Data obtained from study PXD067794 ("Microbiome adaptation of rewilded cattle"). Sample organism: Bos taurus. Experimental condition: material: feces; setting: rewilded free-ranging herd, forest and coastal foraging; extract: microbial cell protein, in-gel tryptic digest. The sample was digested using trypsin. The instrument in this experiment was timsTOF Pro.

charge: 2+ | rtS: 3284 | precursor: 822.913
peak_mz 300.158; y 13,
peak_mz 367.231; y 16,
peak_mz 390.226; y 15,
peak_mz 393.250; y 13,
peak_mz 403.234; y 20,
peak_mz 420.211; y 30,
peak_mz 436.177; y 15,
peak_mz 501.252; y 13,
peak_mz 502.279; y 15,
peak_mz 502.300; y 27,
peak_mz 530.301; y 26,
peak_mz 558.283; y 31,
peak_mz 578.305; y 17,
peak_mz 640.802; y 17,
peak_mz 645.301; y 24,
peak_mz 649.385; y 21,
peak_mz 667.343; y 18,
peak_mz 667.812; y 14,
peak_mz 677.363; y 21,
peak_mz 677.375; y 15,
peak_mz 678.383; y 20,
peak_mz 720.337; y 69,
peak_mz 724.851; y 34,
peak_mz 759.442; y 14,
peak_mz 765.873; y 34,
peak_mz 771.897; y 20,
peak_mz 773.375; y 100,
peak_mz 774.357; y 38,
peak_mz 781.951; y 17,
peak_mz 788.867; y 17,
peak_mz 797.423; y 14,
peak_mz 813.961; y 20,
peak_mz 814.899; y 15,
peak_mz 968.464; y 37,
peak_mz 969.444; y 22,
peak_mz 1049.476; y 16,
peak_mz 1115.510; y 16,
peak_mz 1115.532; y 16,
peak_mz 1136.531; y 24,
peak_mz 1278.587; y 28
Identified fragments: 367.231 b4, 502.300 a5, 530.301 b5, 677.363 b6, 720.337 y6, 724.851 y12 2+, 773.375 y13 2+, 968.464 y8, 1115.532 y9, 1278.587 y10
Rank 1: VPGLYFFTYHASSR
P(correct): 90%
Modified residues: none | Formula: C79H109N19O20 | Theoretical neutral mass: 1643.8096 Da | Intensity explained: 39% | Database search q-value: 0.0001 | Precursor neutral mass: 1643.811 Da | Residues whose order the peaks leave open: G3-L4, F7-T8, Y9-R14